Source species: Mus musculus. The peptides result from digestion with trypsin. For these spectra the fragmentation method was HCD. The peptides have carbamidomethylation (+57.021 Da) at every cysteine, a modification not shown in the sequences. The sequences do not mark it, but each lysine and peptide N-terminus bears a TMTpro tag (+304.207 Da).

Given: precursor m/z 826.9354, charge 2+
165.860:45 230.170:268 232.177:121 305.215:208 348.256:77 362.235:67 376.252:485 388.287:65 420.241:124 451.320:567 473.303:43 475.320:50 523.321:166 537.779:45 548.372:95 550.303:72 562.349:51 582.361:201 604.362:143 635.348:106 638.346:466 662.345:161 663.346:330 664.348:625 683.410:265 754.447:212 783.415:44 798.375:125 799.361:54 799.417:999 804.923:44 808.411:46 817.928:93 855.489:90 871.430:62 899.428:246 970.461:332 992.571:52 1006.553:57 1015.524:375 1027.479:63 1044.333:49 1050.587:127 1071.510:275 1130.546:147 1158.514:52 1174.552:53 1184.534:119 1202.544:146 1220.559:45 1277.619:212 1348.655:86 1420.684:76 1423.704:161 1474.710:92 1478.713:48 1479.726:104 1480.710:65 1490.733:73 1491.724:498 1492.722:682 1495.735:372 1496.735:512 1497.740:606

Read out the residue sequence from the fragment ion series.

The precursor has m/z 826.9354 and charge 2+, which gives a neutral mass of 1651.856 Da.

With water plus a proton (19.018) as the starting point, the y ladder from the C-terminus reads:
y1 451.320: +432.302 = K(+304.21)
y2 582.361: +131.041 = M
y3 683.410: +101.049 = T
y4 754.447: +71.037 = A
y5 855.489: +101.042 = T
y6 1015.524: +160.035 = C(+57.02)
y7 1130.546: +115.022 = D
y8 1277.619: +147.073 = F
Interval from the last y ion to the full peptide (MH+): 375.24 = A with the terminal +304.21

b ladder, starting at 1.007 for a proton, read from the N-terminus:
b1 376.252: +375.245 = A with the terminal +304.21
b2 523.321: +147.069 = F
b3 638.346: +115.025 = D
b4 798.375: +160.029 = C(+57.02)
b5 899.428: +101.053 = T
b6 970.461: +71.033 = A
b7 1071.510: +101.049 = T
b8 1202.544: +131.034 = M
Spacing between the final b ion and MH+ minus water: 432.31 = K(+304.21)

Peptide matched to the spectrum: AFDCTATMK, computed mass 1651.856 Da.

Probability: 99%
Assignments: {"451.320": "y1 +K", "582.361": "y2 +M", "683.410": "y3 +T", "754.447": "y4 +A", "855.489": "y5 +T", "1015.524": "y6 +C", "1130.546": "y7 +D", "1277.619": "y8 +F", "376.252": "b1 +A", "523.321": "b2 +F", "638.346": "b3 +D", "798.375": "b4 +C", "899.428": "b5 +T", "970.461": "b6 +A", "1071.510": "b7 +T", "1202.544": "b8 +M", "1184.534": "b8-H2O", "348.256": "a1", "871.430": "a5", "1174.552": "a8", "817.928": "p-H2O(2+)", "305.215": "tag ion"}